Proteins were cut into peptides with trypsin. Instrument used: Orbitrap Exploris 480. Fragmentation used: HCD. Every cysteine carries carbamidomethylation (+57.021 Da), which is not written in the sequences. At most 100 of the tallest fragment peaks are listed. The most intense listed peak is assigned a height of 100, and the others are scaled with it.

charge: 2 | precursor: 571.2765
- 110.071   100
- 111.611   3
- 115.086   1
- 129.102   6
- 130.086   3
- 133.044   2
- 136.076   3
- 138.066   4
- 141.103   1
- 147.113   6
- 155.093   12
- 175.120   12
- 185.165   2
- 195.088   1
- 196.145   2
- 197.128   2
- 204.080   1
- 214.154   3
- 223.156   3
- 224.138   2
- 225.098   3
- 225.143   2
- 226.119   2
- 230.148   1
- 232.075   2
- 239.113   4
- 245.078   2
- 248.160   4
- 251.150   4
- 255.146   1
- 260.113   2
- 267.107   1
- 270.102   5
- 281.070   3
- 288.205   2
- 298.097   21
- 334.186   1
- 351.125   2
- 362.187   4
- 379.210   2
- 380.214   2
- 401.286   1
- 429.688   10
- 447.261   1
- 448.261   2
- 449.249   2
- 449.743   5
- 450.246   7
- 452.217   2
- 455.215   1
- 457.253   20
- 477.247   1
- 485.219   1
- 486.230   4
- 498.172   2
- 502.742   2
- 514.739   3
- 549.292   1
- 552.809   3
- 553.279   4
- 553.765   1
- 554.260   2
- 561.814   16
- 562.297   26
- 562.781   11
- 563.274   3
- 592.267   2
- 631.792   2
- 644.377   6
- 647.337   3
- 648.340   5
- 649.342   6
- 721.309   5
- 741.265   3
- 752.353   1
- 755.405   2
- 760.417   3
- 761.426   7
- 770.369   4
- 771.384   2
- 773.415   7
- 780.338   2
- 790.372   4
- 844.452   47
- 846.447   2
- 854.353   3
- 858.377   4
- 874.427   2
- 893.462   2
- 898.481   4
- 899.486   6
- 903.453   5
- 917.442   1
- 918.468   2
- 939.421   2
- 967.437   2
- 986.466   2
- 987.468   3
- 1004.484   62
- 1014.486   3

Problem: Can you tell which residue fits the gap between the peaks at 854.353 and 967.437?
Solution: Taking the difference yields 113.084, in agreement with leucine or isoleucine (L/I), residue mass 113.084.

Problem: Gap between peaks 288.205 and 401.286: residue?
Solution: The peaks are 113.081 apart, matching leucine or isoleucine (L/I) with residue mass 113.084.

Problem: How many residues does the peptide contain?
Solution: Number of residues: 9.

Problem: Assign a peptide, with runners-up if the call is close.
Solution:
  HCAENEILR (confidence 99%)

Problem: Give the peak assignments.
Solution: immonium H (110.071), immonium C(cam) (133.044), y1 (175.120), CA-CO internal (204.080), CA internal (232.075), a2 (270.102), y2 (288.205), b2 (298.097), b3-H2O (351.125), y3 (401.286), b4 (498.172), y8 2+ (502.742), y5 (644.377), b6 (741.265), y6-H2O (755.405), y6 (773.415), y7 (844.452), b7 (854.353), b8 (967.437), y8-H2O (986.466), y8-NH3 (987.468), y8 (1004.484)

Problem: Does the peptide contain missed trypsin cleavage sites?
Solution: No.

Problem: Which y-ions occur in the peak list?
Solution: y1, y2, y3, y5, y6, y7 and y8.

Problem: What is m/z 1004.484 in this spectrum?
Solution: What appears at m/z 1004.484 is y8, namely the last 8 residues (CAENEILR), charge 1+.